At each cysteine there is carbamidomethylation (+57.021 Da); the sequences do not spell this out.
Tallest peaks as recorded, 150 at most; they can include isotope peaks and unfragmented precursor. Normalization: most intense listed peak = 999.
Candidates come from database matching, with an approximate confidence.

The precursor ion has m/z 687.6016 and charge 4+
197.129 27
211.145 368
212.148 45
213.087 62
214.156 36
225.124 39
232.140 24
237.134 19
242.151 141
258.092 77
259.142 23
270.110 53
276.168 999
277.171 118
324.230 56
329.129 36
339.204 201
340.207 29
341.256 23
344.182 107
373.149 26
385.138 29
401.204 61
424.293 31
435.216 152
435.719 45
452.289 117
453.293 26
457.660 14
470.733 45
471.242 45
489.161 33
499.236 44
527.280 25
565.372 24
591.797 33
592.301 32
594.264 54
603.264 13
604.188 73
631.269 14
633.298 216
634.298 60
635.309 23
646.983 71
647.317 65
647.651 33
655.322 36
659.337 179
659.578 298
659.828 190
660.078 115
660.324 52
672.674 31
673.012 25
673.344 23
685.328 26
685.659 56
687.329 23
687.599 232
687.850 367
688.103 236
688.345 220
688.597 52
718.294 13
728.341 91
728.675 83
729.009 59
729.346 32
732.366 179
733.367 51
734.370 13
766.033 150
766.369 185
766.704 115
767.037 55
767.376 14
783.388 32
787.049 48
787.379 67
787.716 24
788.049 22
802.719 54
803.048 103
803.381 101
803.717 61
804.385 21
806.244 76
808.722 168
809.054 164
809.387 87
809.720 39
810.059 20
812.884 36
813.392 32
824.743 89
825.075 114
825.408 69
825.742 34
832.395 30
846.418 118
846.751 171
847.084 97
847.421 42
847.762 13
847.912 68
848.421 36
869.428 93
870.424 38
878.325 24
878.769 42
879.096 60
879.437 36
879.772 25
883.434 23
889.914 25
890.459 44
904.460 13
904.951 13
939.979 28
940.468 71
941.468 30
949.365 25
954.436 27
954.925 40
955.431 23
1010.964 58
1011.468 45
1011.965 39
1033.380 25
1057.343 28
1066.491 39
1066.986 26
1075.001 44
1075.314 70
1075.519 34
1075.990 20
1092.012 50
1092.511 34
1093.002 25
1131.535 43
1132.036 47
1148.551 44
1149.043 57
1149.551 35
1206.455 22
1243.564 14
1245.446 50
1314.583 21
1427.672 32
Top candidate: LPLQIEDASRPETDELAHVNQDTR
ID confidence: very high
Mods: none
Precursor error: +9.1 ppm
Intensity explained: 66%
Cleavages seen: 15 of 23
Organism: Nematostella vectensis
Residues the ladder does not order: A8-R10, P11-D14, N20-D22, T23-R24
Interpreted peaks: 211.145 (b(2)) | 212.148 (b(2) iso1) | 214.156 (internal LQ-CO) | 237.134 (internal HV) | 242.151 (internal LQ) | 259.142 (y(2)-NH3) | 276.168 (y(2)) | 277.171 (y(2) iso1) | 324.230 (b(3)) | 339.204 (internal PLQ) | 340.207 (internal PLQ iso1) | 424.293 (a(4)) | 435.216 (y(7)^2) | 435.719 (y(7)^2 iso1) | 452.289 (b(4)) | 453.293 (b(4) iso1) | 470.733 (y(8)^2) | 527.280 (y(9)^2) | 565.372 (b(5)) | 591.797 (y(10)^2) | 592.301 (y(10)^2 iso1) | 633.298 (y(5)) | 634.298 (y(5) iso1) | 646.983 (y(17)^3) | 647.317 (y(17)^3 iso1) | 647.651 (y(17)^3 iso2) | 672.674 (b(18)^3) | 673.012 (b(18)^3 iso1) | 673.344 (b(18)^3 iso2) | 685.328 (y(18)^3) | 685.659 (y(18)^3 iso1) | 687.599 (p^4) | 687.850 (p^4 iso1) | 688.103 (p^4 iso2) | 728.341 (y(19)^3) | 728.675 (y(19)^3 iso1) | 729.009 (y(19)^3 iso2) | 729.346 (y(19)^3 iso3) | 732.366 (y(6)) | 733.367 (y(6) iso1) | 734.370 (y(6) iso2) | 766.033 (y(20)^3) | 766.369 (y(20)^3 iso1) | 766.704 (y(20)^3 iso2) | 767.037 (y(20)^3 iso3) | 783.388 (b(14)^2) | 808.722 (y(21)^3) | 809.054 (y(21)^3 iso1) | 809.387 (y(21)^3 iso2) | 809.720 (y(21)^3 iso3) | 812.884 (y(14)^2) | 813.392 (y(14)^2 iso1) | 824.743 (b(22)^3) | 825.075 (b(22)^3 iso1) | 825.408 (b(22)^3 iso2) | 825.742 (b(22)^3 iso3) | 846.418 (y(22)^3) | 846.751 (y(22)^3 iso1) | 847.084 (y(22)^3 iso2) | 847.421 (y(22)^3 iso3) | 847.912 (b(15)^2) | 848.421 (b(15)^2 iso1) | 869.428 (y(7)) | 870.424 (y(7) iso1) | 878.769 (y(23)^3) | 879.096 (y(23)^3 iso1) | 879.437 (y(23)^3 iso2) | 879.772 (y(23)^3 iso3) | 904.460 (b(16)^2) | 939.979 (b(17)^2) | 940.468 (y(8)) | 941.468 (y(8) iso1) | 1092.012 (y(19)^2) | 1092.511 (y(19)^2 iso1) | 1148.551 (y(20)^2) | 1149.043 (y(20)^2 iso1) | 1149.551 (y(20)^2 iso2)

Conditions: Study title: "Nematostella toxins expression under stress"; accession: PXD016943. Species sampled: Nematostella vectensis. Experimental condition: material: whole polyps (3 females pooled); strain: North Carolina population; treatment: control (20 °C, normal conditions). Protease for the digest: trypsin. Mass spectrometer Q Exactive, fragmentation HCD.